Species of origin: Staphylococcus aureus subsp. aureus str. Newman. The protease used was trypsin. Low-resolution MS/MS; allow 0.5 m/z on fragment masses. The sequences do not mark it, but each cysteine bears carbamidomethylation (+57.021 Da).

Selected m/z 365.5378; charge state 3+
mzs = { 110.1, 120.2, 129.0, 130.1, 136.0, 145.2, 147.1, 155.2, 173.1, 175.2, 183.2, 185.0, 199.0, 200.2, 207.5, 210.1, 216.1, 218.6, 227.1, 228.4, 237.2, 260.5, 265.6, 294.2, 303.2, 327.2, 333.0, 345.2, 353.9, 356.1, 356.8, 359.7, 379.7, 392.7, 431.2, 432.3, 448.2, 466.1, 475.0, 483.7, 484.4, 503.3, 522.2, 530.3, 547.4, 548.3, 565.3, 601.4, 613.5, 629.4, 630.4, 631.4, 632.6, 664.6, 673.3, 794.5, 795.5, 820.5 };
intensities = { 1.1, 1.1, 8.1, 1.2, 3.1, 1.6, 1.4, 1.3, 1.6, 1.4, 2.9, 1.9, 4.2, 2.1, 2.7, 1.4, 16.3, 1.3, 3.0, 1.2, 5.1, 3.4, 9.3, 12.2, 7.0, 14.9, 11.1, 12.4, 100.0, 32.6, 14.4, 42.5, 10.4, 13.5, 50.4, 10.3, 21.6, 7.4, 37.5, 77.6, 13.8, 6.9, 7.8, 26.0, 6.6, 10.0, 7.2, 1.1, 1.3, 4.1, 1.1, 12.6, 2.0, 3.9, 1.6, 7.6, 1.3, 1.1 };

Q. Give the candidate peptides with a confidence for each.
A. KATYTVHFK (confidence 0.99)

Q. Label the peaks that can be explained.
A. 294.2 is y2, 431.2 is y3, 216.1 is y3++, 530.3 is y4, 631.4 is y5, 794.5 is y6, 448.2 is y7++, 483.7 is y8++, 565.3 is b5, 333.0 is b6++, 475.0 is b8++, 129.0 is y1-H2O, 183.2 is b2-NH3, 547.4 is b5-H2O, 548.3 is b5-NH3, 265.6 is y4++ or y6+++, 392.7 is b7-NH3++ or b7-H2O++, 359.7 is parent-H2O+++, 136.0 is Imm-Y, 432.3 is y3 13C, 632.6 is y5 13C, 795.5 is y6 13C